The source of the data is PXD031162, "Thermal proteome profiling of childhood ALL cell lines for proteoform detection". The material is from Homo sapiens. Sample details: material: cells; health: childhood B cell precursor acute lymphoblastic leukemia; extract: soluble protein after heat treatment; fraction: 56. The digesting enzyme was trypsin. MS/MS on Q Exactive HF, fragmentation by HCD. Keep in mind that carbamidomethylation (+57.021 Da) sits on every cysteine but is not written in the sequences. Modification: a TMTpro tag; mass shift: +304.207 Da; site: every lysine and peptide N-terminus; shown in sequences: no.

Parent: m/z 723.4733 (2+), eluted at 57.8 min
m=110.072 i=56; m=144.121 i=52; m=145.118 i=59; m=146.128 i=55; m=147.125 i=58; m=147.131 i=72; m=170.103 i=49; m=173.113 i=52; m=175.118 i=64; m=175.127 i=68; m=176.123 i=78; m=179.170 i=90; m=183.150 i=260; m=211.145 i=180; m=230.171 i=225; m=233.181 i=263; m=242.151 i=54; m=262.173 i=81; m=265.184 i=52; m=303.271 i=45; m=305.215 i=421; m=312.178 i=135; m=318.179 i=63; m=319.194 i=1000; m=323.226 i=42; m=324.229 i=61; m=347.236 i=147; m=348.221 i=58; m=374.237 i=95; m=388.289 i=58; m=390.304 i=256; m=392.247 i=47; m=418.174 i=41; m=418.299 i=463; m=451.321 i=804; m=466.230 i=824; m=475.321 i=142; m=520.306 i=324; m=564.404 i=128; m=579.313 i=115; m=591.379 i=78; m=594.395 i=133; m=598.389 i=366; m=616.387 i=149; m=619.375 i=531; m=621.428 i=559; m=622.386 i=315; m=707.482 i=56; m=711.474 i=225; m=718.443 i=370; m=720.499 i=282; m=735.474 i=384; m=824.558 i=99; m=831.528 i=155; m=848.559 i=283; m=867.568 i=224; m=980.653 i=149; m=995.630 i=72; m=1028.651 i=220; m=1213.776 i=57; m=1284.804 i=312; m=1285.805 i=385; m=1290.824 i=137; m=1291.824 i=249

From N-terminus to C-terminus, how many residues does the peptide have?
7 residues in total.

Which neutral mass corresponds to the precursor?
Multiplying (m/z − 1.00728) by 2 gives a neutral mass of 1444.932 Da.

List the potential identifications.
IGFLLFK (high, 99%)

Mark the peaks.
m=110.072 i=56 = unknown; m=144.121 i=52 = unknown; m=145.118 i=59 = unknown; m=146.128 i=55 = unknown; m=147.125 i=58 = unknown; m=147.131 i=72 = unknown; m=170.103 i=49 = unknown; m=173.113 i=52 = unknown; m=175.118 i=64 = unknown; m=175.127 i=68 = unknown; m=176.123 i=78 = unknown; m=179.170 i=90 = unknown; m=183.150 i=260 = unknown; m=211.145 i=180 = unknown; m=230.171 i=225 = unknown; m=233.181 i=263 = unknown; m=242.151 i=54 = unknown; m=262.173 i=81 = unknown; m=265.184 i=52 = unknown; m=303.271 i=45 = unknown; m=305.215 i=421 = whole tag; m=312.178 i=135 = unknown; m=318.179 i=63 = int(GFL); m=319.194 i=1000 = unknown; m=323.226 i=42 = unknown; m=324.229 i=61 = unknown; m=347.236 i=147 = unknown; m=348.221 i=58 = unknown; m=374.237 i=95 = unknown; m=388.289 i=58 = unknown; m=390.304 i=256 = a1; m=392.247 i=47 = unknown; m=418.174 i=41 = unknown; m=418.299 i=463 = b1; m=451.321 i=804 = y1; m=466.230 i=824 = unknown; m=475.321 i=142 = b2; m=520.306 i=324 = unknown; m=564.404 i=128 = unknown; m=579.313 i=115 = unknown; m=591.379 i=78 = unknown; m=594.395 i=133 = a3; m=598.389 i=366 = y2; m=616.387 i=149 = unknown; m=619.375 i=531 = unknown; m=621.428 i=559 = unknown; m=622.386 i=315 = b3; m=707.482 i=56 = a4; m=711.474 i=225 = y3; m=718.443 i=370 = unknown; m=720.499 i=282 = unknown; m=735.474 i=384 = b4; m=824.558 i=99 = y4; m=831.528 i=155 = unknown; m=848.559 i=283 = b5; m=867.568 i=224 = unknown; m=980.653 i=149 = unknown; m=995.630 i=72 = b6; m=1028.651 i=220 = y6; m=1213.776 i=57 = unknown; m=1284.804 i=312 = unknown; m=1285.805 i=385 = unknown; m=1290.824 i=137 = unknown; m=1291.824 i=249 = unknown

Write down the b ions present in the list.
b1, b2, b3, b4, b5 and b6.

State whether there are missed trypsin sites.
No.

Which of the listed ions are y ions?
y1, y2, y3, y4 and y6.